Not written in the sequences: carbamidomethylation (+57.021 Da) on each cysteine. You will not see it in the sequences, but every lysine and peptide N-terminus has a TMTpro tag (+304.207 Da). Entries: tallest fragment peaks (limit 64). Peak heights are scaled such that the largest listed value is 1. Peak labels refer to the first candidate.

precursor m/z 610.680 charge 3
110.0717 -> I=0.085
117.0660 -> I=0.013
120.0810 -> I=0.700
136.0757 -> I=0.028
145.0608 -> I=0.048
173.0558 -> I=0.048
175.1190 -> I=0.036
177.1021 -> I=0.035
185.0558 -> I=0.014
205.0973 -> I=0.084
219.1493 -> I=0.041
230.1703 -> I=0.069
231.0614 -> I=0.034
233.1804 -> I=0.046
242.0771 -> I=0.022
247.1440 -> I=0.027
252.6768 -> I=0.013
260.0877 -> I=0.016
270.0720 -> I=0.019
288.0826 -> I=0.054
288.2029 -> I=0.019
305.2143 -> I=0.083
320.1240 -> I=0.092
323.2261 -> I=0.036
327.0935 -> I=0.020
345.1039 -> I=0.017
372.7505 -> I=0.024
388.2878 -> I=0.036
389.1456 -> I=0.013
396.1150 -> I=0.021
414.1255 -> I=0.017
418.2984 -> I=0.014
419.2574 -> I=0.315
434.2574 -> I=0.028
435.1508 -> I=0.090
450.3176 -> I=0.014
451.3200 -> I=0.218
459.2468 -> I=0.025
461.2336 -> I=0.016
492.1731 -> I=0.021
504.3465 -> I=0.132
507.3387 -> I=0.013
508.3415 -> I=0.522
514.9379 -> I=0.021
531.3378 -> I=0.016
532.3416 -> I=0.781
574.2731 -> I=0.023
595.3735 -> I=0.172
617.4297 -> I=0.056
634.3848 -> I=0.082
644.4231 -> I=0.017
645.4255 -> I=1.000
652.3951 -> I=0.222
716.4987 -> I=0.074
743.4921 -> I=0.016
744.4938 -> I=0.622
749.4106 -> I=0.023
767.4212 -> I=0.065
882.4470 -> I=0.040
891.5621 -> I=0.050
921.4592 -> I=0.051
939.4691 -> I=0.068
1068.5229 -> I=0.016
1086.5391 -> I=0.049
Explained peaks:
645.4255	b_3
532.3416	b_2
120.0810	imm. F
744.4938	b_4
508.3415	y_2
419.2574	b_1
652.3951	y_4
451.3200	y_1
595.3735	y_3
504.3465	a_2
320.1240	internal-FGD
435.1508	internal-FGDD
205.0973	internal-FG
305.2143	whole tag
634.3848	y_4-H2O
716.4987	a_4
939.4691	y_7
767.4212	y_5
617.4297	a_3
288.0826	internal-GDD
921.4592	y_7-H2O
891.5621	b_5
1086.5391	y_8
145.0608	internal-GS
173.0558	internal-GD
219.1493	internal-VF-CO
882.4470	y_6
177.1021	internal-FG-CO
231.0614	internal-DD
247.1440	internal-VF
749.4106	y_5-H2O
242.0771	internal-DGS-H2O
345.1039	internal-GDDG
260.0877	internal-DGS
1068.5229	y_8-H2O
461.2336	y_7-H2O 2+
117.0660	internal-GS-CO
Call: NILVFGDDGSGK
Certainty: secure
Chemical formula: C69[13C]14H134N16[15N]4O25 | Calculated monoisotopic mass: 1829.0180 Da | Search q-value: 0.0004 | Species: Python bivittatus | Measured neutral mass: 1829.018 Da | Order taken from the database: none

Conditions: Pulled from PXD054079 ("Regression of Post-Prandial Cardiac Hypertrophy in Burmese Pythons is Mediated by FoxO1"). The origin of the sample is Python bivittatus. The sample: material: heart ventricle tissue; mixed: pooled feeding timepoints (TMT multiplex). Digestion of the proteins employed trypsin. Acquired on Q Exactive HF-X. Processing: isotope clusters collapsed and converted to charge 1; other peaks left as measured.